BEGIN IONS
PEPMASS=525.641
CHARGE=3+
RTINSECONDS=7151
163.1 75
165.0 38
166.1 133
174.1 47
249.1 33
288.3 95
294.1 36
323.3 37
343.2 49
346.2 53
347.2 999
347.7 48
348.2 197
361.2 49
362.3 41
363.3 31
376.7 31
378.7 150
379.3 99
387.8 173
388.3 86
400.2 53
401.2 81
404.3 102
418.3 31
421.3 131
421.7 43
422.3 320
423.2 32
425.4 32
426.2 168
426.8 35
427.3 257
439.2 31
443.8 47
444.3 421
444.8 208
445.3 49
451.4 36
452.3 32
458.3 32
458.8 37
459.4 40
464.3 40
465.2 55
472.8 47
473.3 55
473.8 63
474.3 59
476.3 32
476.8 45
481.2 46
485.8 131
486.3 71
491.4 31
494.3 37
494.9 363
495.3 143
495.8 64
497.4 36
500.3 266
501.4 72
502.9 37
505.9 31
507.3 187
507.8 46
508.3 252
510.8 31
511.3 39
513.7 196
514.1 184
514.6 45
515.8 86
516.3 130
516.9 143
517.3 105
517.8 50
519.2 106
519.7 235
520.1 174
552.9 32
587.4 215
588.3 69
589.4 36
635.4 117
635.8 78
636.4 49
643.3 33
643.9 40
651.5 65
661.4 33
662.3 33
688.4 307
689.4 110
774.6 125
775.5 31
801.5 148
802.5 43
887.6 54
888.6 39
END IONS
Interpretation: (+304.21)-LINELTAQRGR (30%); else (+304.21)-IAATILTSPDLR (25%)
Neutral mass: 1573.901 Da
Interpreted peaks, assuming the first: 444.3: b5(2+); 494.9: b6(2+); 688.4: y6; 587.4: y5; 801.5: y7; 485.8: b6-H2O(2+); 516.3: y4; 774.6: b4; 689.4: y6 iso1; 388.3: y3; 401.2: y7(2+); 588.3: y5 iso1; 887.6: b5; 802.5: y7 iso1; 888.6: b5 iso1; 418.3: b1; 775.5: b4 iso1

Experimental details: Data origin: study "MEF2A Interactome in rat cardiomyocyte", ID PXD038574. Sample species: Rattus norvegicus. Anti-Flag magnetic bead IP, acidic elution, trypsin digestion, iTRAQ 6-plex labelling, pooled, C18 desalting and high-pH reversed-phase fractionation; nano-LC C18 on Orbitrap Fusion with SPS-MS3 quantification. Sample conditions: strain: Sprague Dawley; material: primary neonatal cardiomyocytes; treatment: anti-Flag immunoprecipitation; medium: DMEM/F12 with 10% fetal bovine serum; mixed conditions: 3 Flag-MEF2A transfected and 3 non-transfected control IPs. Digest: trypsin. Note that the data were acquired on Orbitrap Fusion with CID fragmentation. Expect fragment mass errors of up to 0.5 m/z.